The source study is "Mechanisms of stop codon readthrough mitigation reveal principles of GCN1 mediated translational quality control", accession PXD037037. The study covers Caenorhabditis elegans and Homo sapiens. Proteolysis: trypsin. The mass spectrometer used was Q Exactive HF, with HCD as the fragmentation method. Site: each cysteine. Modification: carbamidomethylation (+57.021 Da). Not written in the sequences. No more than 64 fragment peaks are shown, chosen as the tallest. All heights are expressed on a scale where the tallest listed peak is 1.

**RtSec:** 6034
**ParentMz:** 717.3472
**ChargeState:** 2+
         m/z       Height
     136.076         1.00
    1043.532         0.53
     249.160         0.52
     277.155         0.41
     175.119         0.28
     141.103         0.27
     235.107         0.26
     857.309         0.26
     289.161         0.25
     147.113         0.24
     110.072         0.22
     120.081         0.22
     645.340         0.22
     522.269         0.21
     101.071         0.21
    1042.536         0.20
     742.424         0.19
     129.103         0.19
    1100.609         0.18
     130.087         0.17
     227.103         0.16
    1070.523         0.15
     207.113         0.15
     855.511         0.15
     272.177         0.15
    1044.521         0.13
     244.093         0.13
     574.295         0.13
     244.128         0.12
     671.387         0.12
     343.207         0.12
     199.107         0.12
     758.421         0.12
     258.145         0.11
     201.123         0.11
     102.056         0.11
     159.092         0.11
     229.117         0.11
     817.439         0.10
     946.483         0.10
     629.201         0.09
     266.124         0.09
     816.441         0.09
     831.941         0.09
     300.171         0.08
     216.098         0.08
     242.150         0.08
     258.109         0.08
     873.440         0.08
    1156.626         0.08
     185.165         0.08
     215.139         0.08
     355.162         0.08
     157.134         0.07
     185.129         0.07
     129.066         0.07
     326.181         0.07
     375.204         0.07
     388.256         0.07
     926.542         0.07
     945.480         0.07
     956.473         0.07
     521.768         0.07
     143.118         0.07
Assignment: IWNM(ox)DLAGIDNR
Estimated probability: 0.90
Runners-up: none
Formula: C61H96N18O20S
Theoretical neutral mass: 1432.6769 Da
Precursor mass error: +2.1 ppm
Bond coverage: 7 of 11
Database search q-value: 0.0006
Source protein: Transcription initiation factor TFIID subunit 5 (CELE_K09E9.3, A0A5E4LZ74)
Protein positions: 272-283
Precursor neutral mass: 1432.680 Da
Fragment assignments:
y(1)	175.119
y(2)	289.161
y(5)	574.295
y(6)	645.340
y(7)	758.421
y(8)	873.440
b(2)	300.171
y(10)-CH4SO	1070.523
a(2)	272.177
Imm-W	159.092